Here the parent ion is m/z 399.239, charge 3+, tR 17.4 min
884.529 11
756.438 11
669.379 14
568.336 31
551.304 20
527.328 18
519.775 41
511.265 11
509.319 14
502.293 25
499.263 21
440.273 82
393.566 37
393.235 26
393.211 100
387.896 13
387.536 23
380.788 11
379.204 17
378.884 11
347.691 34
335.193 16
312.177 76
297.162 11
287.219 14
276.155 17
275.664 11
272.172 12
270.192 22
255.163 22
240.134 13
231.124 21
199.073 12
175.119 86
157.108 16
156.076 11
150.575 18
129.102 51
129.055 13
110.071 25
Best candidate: RLKETQKHR (very high)
Molecular formula: C50H90N20O14 | Calculated monoisotopic mass: 1194.6945 Da | Bonds covered: 6 of 8 | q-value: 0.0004 | Source protein: Cytochrome P450 3A7 (CYP3A7, P24462) | Location: 260-268 | Taxon: Homo sapiens | Precursor neutral mass: 1194.695 Da | Order taken from the database: R1-L2, K3-E4
Fragment annotation: y1 at 175.119; y2 at 312.177; y3 at 440.273; y4 at 568.336; y5 at 669.379; y5^2 at 335.193; b2 at 270.192; b4 at 527.328; b6 at 756.438; b7 at 884.529; y1-H2O at 157.108; y4-NH3 at 551.304; y4-NH3^2 at 276.155; b4-H2O at 509.319; b4-H2O^2 at 255.163; b8-H2O^2 at 502.293; precursor-H2O^3 at 393.235; precursor-NH3^3 at 393.566; H immonium at 110.071

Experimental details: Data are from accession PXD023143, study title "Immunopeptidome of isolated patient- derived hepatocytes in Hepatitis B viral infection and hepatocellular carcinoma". In terms of species, the sample is from Homo sapiens. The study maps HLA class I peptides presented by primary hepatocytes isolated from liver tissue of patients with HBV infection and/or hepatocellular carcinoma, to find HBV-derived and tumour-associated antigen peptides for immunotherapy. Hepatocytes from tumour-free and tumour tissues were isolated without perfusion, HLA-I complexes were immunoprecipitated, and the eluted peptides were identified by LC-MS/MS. Sample details: extract: HLA-I bound peptides (immunoprecipitation). Protease digestion: not performed. Fragmentation by HCD; spectra measured on Orbitrap Fusion Lumos.